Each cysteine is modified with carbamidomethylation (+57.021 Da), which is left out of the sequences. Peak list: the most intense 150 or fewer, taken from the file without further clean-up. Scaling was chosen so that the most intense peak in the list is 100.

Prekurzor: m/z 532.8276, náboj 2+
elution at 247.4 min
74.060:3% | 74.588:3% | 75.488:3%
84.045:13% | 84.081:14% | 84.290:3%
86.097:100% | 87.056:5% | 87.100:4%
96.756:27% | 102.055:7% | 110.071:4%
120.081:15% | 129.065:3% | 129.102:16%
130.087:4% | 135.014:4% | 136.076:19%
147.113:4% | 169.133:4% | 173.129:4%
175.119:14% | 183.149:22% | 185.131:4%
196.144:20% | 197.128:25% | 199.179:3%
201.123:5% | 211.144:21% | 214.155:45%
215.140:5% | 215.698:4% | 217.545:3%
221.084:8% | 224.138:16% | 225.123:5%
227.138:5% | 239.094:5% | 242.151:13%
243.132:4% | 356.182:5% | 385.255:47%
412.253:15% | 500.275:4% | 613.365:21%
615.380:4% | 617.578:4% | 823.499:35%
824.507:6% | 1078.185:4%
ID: QLPLIDPLR
Confidence: secure, 99%
Close rivals: none
Modifications: none
Error: +1.6 ppm
Explained intensity: 60%
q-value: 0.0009
Protein: Fatty acid synthase (TRIADDRAFT_25485, B3RY39)
Residues: 508-516
Ions assigned:
84.045 → imm(Q-NH3)
86.097 → imm(L/I)
87.100 → imm(L/I) M+1
175.119 → y1
183.149 → internal LP-CO
211.144 → internal LP
214.155 → a2
224.138 → b2-H2O
225.123 → b2-NH3
242.151 → b2
385.255 → y3
412.253 → y7++
500.275 → y4
613.365 → y5
823.499 → y7
824.507 → y7 M+1

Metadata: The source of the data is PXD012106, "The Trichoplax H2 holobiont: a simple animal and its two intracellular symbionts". Origin (species): Trichoplax sp. H2. Conditions of this sample: material: whole animals. Digest: trypsin. These are HCD spectra acquired on Q Exactive.